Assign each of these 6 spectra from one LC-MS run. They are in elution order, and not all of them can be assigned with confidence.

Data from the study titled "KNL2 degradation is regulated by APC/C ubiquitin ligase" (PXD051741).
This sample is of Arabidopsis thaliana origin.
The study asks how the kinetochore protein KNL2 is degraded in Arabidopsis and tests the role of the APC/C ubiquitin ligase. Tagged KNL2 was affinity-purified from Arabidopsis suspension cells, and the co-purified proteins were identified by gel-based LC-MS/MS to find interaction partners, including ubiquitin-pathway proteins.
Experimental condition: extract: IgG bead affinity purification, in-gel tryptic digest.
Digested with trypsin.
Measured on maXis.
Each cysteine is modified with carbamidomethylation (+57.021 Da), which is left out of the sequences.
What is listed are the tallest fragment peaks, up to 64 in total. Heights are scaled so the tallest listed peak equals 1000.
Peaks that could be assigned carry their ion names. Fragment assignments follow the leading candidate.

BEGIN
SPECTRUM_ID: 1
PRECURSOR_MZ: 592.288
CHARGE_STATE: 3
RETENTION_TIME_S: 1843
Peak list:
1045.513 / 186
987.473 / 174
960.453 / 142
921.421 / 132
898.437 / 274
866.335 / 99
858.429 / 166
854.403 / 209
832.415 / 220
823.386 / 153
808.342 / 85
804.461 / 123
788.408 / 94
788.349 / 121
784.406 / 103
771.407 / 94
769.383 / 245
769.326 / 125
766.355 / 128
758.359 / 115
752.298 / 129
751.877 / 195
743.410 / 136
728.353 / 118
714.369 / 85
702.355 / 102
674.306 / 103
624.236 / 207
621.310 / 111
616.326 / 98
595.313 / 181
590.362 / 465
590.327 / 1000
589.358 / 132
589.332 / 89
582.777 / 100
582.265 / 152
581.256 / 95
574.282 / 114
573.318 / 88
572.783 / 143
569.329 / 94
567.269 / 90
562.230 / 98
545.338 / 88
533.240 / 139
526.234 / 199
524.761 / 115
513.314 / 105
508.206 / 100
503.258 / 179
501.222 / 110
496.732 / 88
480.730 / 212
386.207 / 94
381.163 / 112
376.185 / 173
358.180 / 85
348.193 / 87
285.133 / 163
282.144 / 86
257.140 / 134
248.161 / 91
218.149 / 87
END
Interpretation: none found
Precursor neutral mass: 1773.842 Da

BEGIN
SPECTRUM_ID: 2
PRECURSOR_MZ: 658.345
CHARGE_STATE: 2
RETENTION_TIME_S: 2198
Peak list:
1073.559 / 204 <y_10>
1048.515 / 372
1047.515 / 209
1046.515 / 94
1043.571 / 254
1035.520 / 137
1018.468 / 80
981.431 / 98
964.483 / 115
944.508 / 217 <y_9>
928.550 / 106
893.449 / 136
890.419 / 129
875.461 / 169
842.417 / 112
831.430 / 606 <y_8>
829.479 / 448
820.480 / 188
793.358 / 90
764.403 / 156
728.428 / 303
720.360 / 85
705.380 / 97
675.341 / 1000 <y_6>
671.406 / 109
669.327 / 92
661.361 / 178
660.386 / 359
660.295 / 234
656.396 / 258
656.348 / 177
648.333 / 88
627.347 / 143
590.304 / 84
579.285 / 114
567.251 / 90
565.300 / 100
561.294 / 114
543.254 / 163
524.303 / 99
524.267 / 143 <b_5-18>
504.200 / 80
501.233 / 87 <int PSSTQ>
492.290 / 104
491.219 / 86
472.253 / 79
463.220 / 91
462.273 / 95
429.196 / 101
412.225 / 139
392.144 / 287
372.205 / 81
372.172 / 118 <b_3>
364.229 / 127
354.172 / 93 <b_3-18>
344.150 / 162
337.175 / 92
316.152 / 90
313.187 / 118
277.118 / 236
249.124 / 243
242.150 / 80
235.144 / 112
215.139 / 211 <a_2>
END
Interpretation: EIEIGVPSSTQR (confidence 75%)
Precursor neutral mass: 1314.675 Da

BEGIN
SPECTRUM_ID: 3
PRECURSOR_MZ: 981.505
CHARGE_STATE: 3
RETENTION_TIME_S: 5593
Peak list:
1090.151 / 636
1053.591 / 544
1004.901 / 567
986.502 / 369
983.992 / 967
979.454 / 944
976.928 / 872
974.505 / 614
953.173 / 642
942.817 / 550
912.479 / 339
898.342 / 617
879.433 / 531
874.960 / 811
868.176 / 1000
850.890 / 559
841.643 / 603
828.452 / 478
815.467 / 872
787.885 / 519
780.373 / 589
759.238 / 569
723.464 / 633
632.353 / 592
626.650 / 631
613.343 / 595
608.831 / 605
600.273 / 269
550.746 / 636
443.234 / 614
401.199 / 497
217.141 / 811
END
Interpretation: not identified
Precursor neutral mass: 2941.493 Da

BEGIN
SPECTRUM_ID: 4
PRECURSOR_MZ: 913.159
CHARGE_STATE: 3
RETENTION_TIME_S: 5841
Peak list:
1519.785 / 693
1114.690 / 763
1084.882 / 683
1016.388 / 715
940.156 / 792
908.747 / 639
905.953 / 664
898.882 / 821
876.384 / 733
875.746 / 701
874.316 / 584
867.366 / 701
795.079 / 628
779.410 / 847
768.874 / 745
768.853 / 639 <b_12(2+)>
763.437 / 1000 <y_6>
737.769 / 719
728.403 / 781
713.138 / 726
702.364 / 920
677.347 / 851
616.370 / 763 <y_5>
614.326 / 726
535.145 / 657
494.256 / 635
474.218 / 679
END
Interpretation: HLPAELEIYCYFIVLLFLIDQK (confidence 45%)
Precursor neutral mass: 2736.455 Da

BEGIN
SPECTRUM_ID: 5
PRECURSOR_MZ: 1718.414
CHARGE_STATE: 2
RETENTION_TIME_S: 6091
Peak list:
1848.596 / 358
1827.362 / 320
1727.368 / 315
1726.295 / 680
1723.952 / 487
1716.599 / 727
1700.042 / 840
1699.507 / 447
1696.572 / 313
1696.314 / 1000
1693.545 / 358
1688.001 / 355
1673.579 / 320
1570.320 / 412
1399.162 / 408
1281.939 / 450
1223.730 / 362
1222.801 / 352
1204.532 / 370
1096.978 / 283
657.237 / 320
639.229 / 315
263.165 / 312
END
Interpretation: unassigned
Precursor neutral mass: 3434.813 Da

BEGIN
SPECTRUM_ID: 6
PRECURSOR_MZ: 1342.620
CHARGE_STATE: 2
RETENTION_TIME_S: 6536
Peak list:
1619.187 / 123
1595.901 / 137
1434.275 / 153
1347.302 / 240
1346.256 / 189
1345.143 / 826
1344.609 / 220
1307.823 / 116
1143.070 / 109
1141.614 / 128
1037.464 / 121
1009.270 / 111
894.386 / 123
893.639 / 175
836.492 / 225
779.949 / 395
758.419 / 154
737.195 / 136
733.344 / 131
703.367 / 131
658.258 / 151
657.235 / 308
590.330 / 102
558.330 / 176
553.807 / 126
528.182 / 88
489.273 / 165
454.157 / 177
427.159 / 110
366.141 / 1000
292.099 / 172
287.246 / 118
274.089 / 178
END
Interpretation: no peptide assigned
Precursor neutral mass: 2683.225 Da